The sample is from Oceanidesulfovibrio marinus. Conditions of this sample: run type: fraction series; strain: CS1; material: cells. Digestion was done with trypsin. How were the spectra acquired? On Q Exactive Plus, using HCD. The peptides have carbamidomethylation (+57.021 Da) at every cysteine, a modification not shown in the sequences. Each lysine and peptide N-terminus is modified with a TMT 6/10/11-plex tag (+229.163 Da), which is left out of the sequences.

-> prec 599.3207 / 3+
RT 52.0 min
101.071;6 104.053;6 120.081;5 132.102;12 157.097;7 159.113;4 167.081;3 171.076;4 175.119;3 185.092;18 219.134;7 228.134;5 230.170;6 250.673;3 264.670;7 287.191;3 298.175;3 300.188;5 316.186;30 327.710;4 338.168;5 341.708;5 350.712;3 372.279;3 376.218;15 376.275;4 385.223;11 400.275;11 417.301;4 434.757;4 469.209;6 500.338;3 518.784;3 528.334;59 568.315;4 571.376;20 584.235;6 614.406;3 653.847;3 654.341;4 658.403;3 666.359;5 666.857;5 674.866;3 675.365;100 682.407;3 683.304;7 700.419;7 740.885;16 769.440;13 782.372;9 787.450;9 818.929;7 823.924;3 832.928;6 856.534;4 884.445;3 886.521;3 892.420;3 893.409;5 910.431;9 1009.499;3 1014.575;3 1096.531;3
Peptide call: GLQATSVQVVDMPSL with a sodium ion in place of a proton (+21.982 Da); the site is not settled (fairly confident)
Source protein: HPF/RaiA family ribosome-associated protein (DQK91_18340, A0A6P1ZBH0)
Residues: 175-189
Matched peaks:
| m/z | ion |
|---|---|
| 132.102 | y1 |
| 219.134 | y2 |
| 316.186 | y3 |
| 584.235 | y5 |
| 683.304 | y6 |
| 782.372 | y7 |
| 910.431 | y8 |
| 1009.499 | y9 |
| 1096.531 | y10 |
| 287.191 | b1 |
| 400.275 | b2 |
| 528.334 | b3 |
| 700.419 | b5 |
| 787.450 | b6 |
| 886.521 | b7 |
| 1014.575 | b8 |
| 298.175 | y3-18 |
| 892.420 | y8-18 |
| 893.409 | y8-17 |
| 682.407 | b5-18 |
| 769.440 | b6-18 |
| 372.279 | a2 |
| 500.338 | a3 |
| 157.097 | internal PS-28 |
| 167.081 | internal PS-18 |
| 185.092 | internal PS |
| 228.134 | internal VQ |
| 101.071 | imm. Q |
| 104.053 | imm. M |
| 230.170 | tag ion |